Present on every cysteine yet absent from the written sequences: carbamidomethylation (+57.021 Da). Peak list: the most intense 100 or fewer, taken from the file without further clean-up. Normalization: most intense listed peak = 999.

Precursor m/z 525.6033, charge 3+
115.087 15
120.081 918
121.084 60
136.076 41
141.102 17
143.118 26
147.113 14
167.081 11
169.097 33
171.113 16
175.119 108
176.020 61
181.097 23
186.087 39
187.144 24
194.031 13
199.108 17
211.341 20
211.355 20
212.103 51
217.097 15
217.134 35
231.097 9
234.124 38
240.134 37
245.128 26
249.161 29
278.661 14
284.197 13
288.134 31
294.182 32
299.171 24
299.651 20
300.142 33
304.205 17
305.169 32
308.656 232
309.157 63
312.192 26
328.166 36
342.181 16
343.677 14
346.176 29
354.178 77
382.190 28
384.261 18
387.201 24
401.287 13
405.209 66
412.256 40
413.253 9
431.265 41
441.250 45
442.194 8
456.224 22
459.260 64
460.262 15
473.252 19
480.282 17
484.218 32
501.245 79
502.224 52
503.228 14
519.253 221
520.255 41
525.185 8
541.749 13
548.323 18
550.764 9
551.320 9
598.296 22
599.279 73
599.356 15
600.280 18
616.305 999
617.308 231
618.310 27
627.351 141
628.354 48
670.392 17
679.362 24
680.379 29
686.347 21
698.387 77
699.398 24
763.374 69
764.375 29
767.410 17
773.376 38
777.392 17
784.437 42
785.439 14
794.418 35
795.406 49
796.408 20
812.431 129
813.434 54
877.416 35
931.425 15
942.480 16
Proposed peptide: FPTLPAANFPNTER
Confidence in the match: 0.98
Other candidates: none in contention
Mods: none; Calculated mass: 1573.7889 Da; Share of listed intensity explained: 85%; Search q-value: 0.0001; Protein match: Phycobiliprotein ApcE (apcE, Q55544); Residues: 858-871; Observed mass: 1573.788 Da; Residues whose order the peaks leave open: F1-P2, P5-A6, T12-E13
Ion assignments: 616.305: y5, 120.081: imm F, 308.656: y5^2+, 617.308: y5 isotope, 519.253: y4, 627.351: b6, 812.431: b8, 175.119: y1, 501.245: y4-H2O, 354.178: int PAAN, 698.387: b7, 599.279: y5-NH3, 763.374: y6, 405.209: y3, 459.260: b4, 309.157: y5^2+ isotope, 121.084: imm F isotope, 813.434: b8 isotope, 502.224: y4-NH3, 212.103: int PN, 795.406: b8-NH3, 628.354: b6 isotope, 441.250: b4-H2O, 784.437: a8, 431.265: a4, 520.255: y4 isotope, 186.087: int AN, 240.134: int PAA, 328.166: b3-H2O, 877.416: y7, 794.418: b8-H2O, 217.134: a2, 169.097: int PA, 300.142: y5-NH3^2+, 294.182: int PTL-H2O, 346.176: b3, 680.379: b7-H2O, 764.375: y6 isotope, 382.190: y6^2+, 618.310: y5 2nd isotope, 312.192: int PTL, 245.128: b2, 387.201: y3-H2O, 181.097: int PT-H2O, 598.296: y5-H2O, 299.651: y5-H2O^2+, 796.408: b8-NH3 isotope, 600.280: y5-NH3 isotope, 480.282: int PTLPA, 199.108: int PT, 141.102: int PA-CO, 670.392: a7, 942.480: b9-NH3, 171.113: int PT-CO, 599.356: a6, 931.425: y8-NH3, 460.262: b4 isotope, 785.439: a8 isotope, 503.228: y4-NH3 isotope, 231.097: int TE, 551.320: int PTLPAA, 442.194: int PNTE

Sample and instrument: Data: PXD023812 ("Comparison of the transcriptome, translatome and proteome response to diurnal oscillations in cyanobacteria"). The sample comes from Synechocystis sp. PCC 6803 substr. GT-I. Conditions of this sample: strain: PCC 6803 substrain GT-I; material: cells; medium: BG-11; setting: turbidostat photobioreactor, artificial day-night light regime, 7% CO2. Proteins were subjected to digestion with trypsin. Mass spectrometer Q Exactive HF, fragmentation HCD.